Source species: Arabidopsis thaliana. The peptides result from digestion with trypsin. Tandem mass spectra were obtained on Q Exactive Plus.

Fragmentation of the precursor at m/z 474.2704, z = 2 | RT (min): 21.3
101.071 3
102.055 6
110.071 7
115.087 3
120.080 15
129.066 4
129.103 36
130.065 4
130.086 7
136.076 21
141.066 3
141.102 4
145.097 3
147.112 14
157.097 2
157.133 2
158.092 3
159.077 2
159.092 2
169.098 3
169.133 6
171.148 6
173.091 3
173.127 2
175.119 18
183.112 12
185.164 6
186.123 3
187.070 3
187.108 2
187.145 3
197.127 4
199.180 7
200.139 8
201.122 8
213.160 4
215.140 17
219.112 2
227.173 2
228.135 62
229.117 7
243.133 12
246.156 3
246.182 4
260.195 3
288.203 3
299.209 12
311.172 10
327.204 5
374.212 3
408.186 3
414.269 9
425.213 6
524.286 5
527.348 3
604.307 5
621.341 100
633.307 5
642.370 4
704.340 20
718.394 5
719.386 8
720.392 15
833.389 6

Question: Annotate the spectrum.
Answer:
- y1 +R, 175.12
- y3 +SY, 425.21
- y4 +V, 524.29
- y5 +P, 621.34
- y5^2, 311.17
- y6 +V, 720.39
- b2 +AG, 129.07
- b3 +V, 228.14
- b4 +V, 327.20
- y1-NH3, 158.09
- y3-NH3, 408.19
- y5-NH3, 604.31
- a2, 101.07
- a3, 200.14
- a4, 299.21
- int(GV-CO), 129.10
- int(GV), 157.10
- int(VS-H2O), 169.10
- int(VP-CO), 169.13
- int(VS), 187.11
- int(VP), 197.13
- imm Y, 136.08

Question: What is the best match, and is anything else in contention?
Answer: AGVVPVSYR (99%)

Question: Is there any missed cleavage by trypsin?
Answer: No missed cleavages.

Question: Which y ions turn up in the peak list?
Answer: y1, y3, y4, y5 and y6.

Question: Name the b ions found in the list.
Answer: b2, b3 and b4.

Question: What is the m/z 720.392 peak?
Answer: The peak at m/z 720.392 comes from y6, that is, the last 6 residues (VPVSYR), charge 1+.